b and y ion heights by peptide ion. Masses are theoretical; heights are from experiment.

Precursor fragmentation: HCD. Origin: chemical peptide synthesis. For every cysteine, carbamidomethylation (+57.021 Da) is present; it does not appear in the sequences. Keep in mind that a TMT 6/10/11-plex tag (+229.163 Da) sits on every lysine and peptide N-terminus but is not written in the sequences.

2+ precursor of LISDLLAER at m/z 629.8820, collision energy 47
175.119; 999 y1
304.162; 90 y2
343.254; 480 b1
375.199; 90 y3
456.338; 130 b2
488.283; 50 y4
543.370; 40 b3
601.367; 340 y5
658.397; 679 b4
716.394; 20 y6
771.481; 190 b5
803.426; 40 y7
884.565; 40 b6
916.510; 50 y8

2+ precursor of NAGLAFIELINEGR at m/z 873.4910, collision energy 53
175.119; 440 y1
232.140; 569 y2
344.213; 999 b1
361.183; 90 y3
415.250; 450 b2
472.272; 979 b3
475.226; 60 y4
585.356; 769 b4
588.310; 40 y5
656.393; 869 b5
701.394; 70 y6
803.461; 270 b6
916.545; 50 b7
943.521; 20 y8
1045.588; 30 b8

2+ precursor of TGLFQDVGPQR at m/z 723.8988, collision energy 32
175.119; 150 y1
331.218; 120 b1
388.239; 70 b2
400.230; 40 y3
457.252; 100 y4
501.323; 150 b3
556.320; 999 y5
648.392; 90 b4
671.347; 50 y6
776.450; 70 b5
799.406; 50 y7
891.477; 809 b6
946.474; 90 y8
990.546; 130 b7
1047.567; 130 b8
1059.558; 30 y9
1116.580; 130 y10
1272.679; 50 b10

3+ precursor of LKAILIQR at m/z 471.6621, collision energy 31
175.119; 545 y1
303.178; 36 y2
343.254; 73 b1
350.760; 127 b2++
386.278; 218 b3++
416.262; 36 y3
442.820; 472 b4++
499.362; 999 b5++
529.346; 127 y4
535.866; 236 y7++
555.904; 654 b6++
619.934; 472 b7++
642.430; 91 y5
713.467; 109 y6
884.633; 18 b4
997.717; 36 b5
1110.802; 18 b6

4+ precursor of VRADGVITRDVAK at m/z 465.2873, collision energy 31
224.160; 20 y2++
243.174; 40 b2++
329.239; 20 b1
336.206; 999 b4++
364.716; 30 b5++
376.276; 170 y1
399.914; 90 b9+++
414.250; 50 b6++
438.256; 170 b10+++
447.313; 200 y2
459.782; 110 y6++
470.793; 110 b7++
494.958; 30 b12+++
516.324; 280 y7++
521.316; 40 b8++
546.381; 80 y3
565.858; 50 y8++
594.369; 859 y9++
599.367; 40 b9++
651.883; 30 y10++
661.408; 50 y4

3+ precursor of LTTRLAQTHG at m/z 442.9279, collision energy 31
213.098; 300 y2
314.146; 50 y3
343.254; 40 b1
351.229; 120 b4++
407.771; 20 b5++
442.204; 10 y4
444.302; 70 b2
492.765; 10 y9++
507.319; 509 b7++
513.242; 60 y5
545.350; 20 b3
557.843; 999 b8++
626.326; 30 y6

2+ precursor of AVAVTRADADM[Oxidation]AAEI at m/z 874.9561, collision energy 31
261.145; 20 y2
301.207; 180 b1
332.182; 20 y3
400.276; 190 b2
449.787; 10 b7++
471.313; 80 b3
507.301; 430 b8++
542.819; 30 b9++
550.254; 20 y5
570.381; 90 b4
600.333; 999 b10++
671.429; 20 b5
673.850; 100 b11++
709.369; 180 b12++
744.888; 340 b13++
809.409; 669 b14++
827.530; 20 b6
1013.594; 60 b8
1199.658; 40 b10
1278.599; 10 y12
1349.637; 30 y13
1448.705; 20 y14

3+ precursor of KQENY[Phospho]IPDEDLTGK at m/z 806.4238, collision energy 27
358.247; 30 b2++
376.276; 50 y1
422.768; 80 b3++
433.297; 90 y2
479.790; 40 b4++
534.345; 140 y3
552.293; 200 y8++
601.305; 230 b5++
647.429; 130 y4
657.847; 999 b6++
706.373; 20 b7++
762.456; 70 y5
763.886; 320 b8++
828.408; 70 b9++
885.921; 220 b10++
891.498; 110 y6
942.463; 70 b11++
992.987; 20 b12++
1006.525; 20 y7
1103.578; 350 y8
1201.602; 20 b5
1314.686; 60 b6

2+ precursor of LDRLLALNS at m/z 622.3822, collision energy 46
106.050; 73 y1
220.093; 219 y2
343.254; 658 b1
364.237; 219 b4++
420.779; 439 b5++
456.297; 390 b6++
458.281; 999 b2
512.839; 122 b7++
569.861; 73 b8++
614.382; 219 b3
727.466; 219 b4
786.483; 317 y7
840.550; 341 b5
901.510; 49 y8
911.588; 219 b6